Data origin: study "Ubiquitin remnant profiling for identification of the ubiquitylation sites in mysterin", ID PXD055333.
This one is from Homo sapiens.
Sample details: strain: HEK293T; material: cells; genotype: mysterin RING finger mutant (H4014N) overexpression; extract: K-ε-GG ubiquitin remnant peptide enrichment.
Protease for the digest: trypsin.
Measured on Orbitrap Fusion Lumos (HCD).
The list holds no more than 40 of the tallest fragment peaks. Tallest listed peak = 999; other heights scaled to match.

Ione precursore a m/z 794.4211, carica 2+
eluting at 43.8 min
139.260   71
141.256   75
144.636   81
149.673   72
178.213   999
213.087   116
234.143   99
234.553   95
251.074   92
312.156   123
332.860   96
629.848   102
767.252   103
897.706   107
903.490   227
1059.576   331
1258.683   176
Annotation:
y2 +SK 234.14
y7 903.49
y9 +GV 1059.58
y11 +AQ 1258.68
y11²⁺ 629.85
b2-H2O 213.09
b3-H2O 312.16
Peptide matches:
1) ETVAQGVK(gg)EGQLSK (probable, 85%)
Mods: a diglycine remnant of ubiquitin on K8
Chemical formula: C66H114N20O25
Intensity explained: 40%
Cleavages seen: 4 of 13
Source protein: Protein SAAL1 (SAAL1, Q96ER3)
Position in protein: 414-427
Taxon: Homo sapiens
Stretches of unproven order: E1-V3, A4-Q5, G6-V7, K8-L12, S13-K14